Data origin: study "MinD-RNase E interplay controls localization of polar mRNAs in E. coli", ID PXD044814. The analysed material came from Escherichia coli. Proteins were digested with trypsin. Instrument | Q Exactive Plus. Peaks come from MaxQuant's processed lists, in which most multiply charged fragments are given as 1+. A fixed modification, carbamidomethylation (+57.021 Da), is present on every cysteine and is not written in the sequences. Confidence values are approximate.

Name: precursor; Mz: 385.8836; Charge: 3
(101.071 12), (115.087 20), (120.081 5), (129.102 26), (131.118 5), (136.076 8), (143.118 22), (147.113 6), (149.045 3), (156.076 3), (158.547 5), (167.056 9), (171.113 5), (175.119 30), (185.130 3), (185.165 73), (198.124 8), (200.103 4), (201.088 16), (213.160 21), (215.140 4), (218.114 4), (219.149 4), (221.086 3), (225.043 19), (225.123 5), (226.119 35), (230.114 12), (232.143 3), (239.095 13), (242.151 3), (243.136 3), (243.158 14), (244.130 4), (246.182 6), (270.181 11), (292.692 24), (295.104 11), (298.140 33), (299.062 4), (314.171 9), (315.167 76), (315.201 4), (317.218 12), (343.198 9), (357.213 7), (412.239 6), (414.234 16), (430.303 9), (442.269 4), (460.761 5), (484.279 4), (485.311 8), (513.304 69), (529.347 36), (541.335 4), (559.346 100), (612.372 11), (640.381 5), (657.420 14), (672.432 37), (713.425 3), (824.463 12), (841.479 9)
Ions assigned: y(2) +QA at 218.11, y(3) +P at 315.17, b(2) +GI at 171.11, b(4) +KD at 414.23, b(5) +V at 513.30, b(6) +V at 612.37, b(7) +T at 713.43, b(7)^2 at 357.21, b(8) +Q at 841.48, y(2)-H2O at 200.10, y(2)-NH3 at 201.09, y(3)-NH3 at 298.14, b(8)-H2O^2 at 412.24, b(9)-H2O^2 at 460.76, a(2) at 143.12, a(5) at 485.31, internal-DVV at 314.17, internal-KDV at 343.20, internal-KDVV at 442.27, Imm-Q at 101.07
Rank 1: GIKDVVTQPQA (prob. 99%)
Mods: none
Chemical formula: C50H86N14O17
Theoretical neutral mass: 1154.6295 Da
Error: -0.5 ppm
Share of listed intensity explained: 34%
Backbone bonds with an ion: 7 of 10
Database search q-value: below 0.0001
Species: Escherichia coli
Neutral mass: 1154.629 Da